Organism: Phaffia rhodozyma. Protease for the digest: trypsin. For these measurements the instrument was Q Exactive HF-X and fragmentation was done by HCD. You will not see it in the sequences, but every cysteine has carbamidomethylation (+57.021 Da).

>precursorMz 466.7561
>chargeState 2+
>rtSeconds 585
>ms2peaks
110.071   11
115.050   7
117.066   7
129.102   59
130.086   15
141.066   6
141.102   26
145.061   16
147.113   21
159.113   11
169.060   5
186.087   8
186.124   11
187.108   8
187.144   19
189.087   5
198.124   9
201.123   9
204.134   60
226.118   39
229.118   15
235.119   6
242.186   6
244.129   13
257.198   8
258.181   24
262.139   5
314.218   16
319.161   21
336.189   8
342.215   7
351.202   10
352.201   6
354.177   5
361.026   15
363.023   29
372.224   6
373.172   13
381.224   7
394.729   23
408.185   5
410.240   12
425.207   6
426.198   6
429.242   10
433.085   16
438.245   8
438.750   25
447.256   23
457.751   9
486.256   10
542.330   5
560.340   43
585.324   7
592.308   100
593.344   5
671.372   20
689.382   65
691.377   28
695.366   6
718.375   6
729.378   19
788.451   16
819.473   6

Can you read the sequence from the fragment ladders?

The 2+ precursor ion, m/z 466.7561, has neutral mass 931.498 Da.

y ladder as read from the C-terminus, with water plus a proton (19.018) as the base:
y1 147.113: +128.095 = K
y2 204.134: +57.021 = G
y3 319.161: +115.027 = D
y4 447.256: +128.095 = K
y5 560.340: +113.084 = L/I
y6 689.382: +129.042 = E
y7 788.451: +99.069 = V
MH+ - last y ion: 144.05 = a gap (could be G + S, in either order)

b series, read from the N-terminus, beginning at a proton (1.007):
b2 145.061: +144.054 = a gap (could be G + S, in either order)
b3 244.129: +99.068 = V
b4 373.172: +129.043 = E
b5 486.256: +113.084 = L/I
b7 729.378: +243.122 = a gap (could be D + K, or R + S, in either order)
From the final b ion to the full peptide (MH+, water subtracted): 185.12 = a gap (could be G + K, in either order)

These singly charged ions give only part of the sequence: [144.054]VELKDGK. Any L could be I.

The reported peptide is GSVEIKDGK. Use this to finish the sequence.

GS weighs 144.053, for the gap of 144.054.
Calculated mass 931.497 Da; observed 931.498 Da.

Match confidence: 99%
Interpreted peaks: 117.066 [a2], 129.102 [y1-H2O], 130.086 [y1-NH3], 145.061 [b2], 147.113 [y1], 186.124 [y2-H2O], 187.108 [y2-NH3], 201.123 [VE-CO internal], 204.134 [y2], 226.118 [b3-H2O], 229.118 [VE internal], 242.186 [IK internal], 244.129 [b3], 319.161 [y3], 336.189 [y6-H2O++], 373.172 [b4], 394.729 [y7++], 429.242 [y4-H2O], 438.245 [y8++], 447.256 [y4], 457.751 [precursor-H2O++], 486.256 [b5], 542.330 [y5-H2O], 560.340 [y5], 671.372 [y6-H2O], 689.382 [y6], 729.378 [b7], 788.451 [y7]